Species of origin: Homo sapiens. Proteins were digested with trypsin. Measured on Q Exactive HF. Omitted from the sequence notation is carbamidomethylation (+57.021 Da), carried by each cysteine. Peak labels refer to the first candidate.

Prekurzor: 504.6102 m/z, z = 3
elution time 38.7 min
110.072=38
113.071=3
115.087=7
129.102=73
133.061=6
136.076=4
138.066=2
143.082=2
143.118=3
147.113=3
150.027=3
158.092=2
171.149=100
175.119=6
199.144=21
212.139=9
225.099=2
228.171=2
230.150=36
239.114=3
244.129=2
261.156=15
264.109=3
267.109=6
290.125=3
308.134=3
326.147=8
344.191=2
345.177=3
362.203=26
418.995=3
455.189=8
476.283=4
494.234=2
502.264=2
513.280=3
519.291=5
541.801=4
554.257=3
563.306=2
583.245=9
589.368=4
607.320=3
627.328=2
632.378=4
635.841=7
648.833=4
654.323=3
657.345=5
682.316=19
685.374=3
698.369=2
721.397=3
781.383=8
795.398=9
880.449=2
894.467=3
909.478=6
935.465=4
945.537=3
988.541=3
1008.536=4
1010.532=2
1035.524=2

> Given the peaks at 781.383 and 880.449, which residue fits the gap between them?
Taking the difference yields 99.066, in agreement with valine (V), residue mass 99.068.

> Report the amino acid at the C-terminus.
Residue: asparagine (N).

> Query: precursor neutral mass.
(m/z − 1.00728) × 3 = 1510.809 Da.

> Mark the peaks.
m/z 133.06: y1
m/z 261.16: y2
m/z 362.20: y3
m/z 519.29: y4
m/z 632.38: y5
m/z 988.54: y8
m/z 563.31: y9²⁺
m/z 657.35: y11²⁺
m/z 199.14: b2
m/z 781.38: b7
m/z 880.45: b8
m/z 244.13: y2-NH3
m/z 344.19: y3-H2O
m/z 345.18: y3-NH3
m/z 502.26: y4-NH3
m/z 648.83: y11-NH3²⁺
m/z 698.37: y12-NH3²⁺
m/z 171.15: a2
m/z 212.14: internal-TK-H2O
m/z 230.15: internal-TK
m/z 239.11: internal-TH
m/z 267.11: internal-HE
m/z 308.13: internal-STH-H2O
m/z 326.15: internal-STH
m/z 455.19: internal-STHE
m/z 494.23: internal-HEQV
m/z 110.07: H immonium

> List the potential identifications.
VVSTHEQVLR[+0.9840]TKN
Certainty: very likely

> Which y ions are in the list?
y1, y2, y3, y4, y5, y8, y9 and y11.

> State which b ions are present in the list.
b2, b7 and b8.

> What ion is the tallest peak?
The ion a2 gives the peak at m/z 171.149; it corresponds to the first 2 residues (VV), charge 1+, minus CO.